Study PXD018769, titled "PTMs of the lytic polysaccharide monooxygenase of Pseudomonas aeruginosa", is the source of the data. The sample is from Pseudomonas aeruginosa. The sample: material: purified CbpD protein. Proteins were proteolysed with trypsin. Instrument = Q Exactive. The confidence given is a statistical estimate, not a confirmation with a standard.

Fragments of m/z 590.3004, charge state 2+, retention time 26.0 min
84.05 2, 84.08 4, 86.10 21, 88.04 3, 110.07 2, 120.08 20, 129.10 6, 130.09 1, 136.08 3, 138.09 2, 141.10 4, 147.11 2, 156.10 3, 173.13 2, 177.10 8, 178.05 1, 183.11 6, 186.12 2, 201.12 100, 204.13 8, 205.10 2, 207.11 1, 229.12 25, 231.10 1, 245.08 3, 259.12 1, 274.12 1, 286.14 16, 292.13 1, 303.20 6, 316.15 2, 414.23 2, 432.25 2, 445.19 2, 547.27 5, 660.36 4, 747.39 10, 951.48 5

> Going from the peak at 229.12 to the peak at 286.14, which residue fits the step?
Gap: 57.02 | Match: glycine (G) | Residue mass: 57.02

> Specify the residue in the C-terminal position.
Lysine (K)

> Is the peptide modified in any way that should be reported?
No, none.

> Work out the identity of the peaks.
147.11 [y1], 204.13 [y2], 303.20 [y3], 432.25 [y4], 547.27 [y5], 660.36 [y6], 747.39 [y7], 951.48 [y9], 229.12 [b2], 286.14 [b3], 129.10 [y1-H2O], 130.09 [y1-NH3], 186.12 [y2-H2O], 414.23 [y4-H2O], 88.04 [a1], 201.12 [a2], 177.10 [GF-CO internal], 205.10 [GF internal], 245.08 [DE internal], 274.12 [GFS-H2O internal], 292.13 [GFS internal], 316.15 [SLD internal], 445.19 [SLDE internal], 84.05 [immonium E-H2O], 84.08 [immonium K-NH3], 86.10 [immonium L/I], 120.08 [immonium F]

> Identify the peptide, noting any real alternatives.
{"DLGFSLDEVGK": "99%"}

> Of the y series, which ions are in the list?
y1, y2, y3, y4, y5, y6, y7 and y9.

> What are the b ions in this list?
b2 and b3.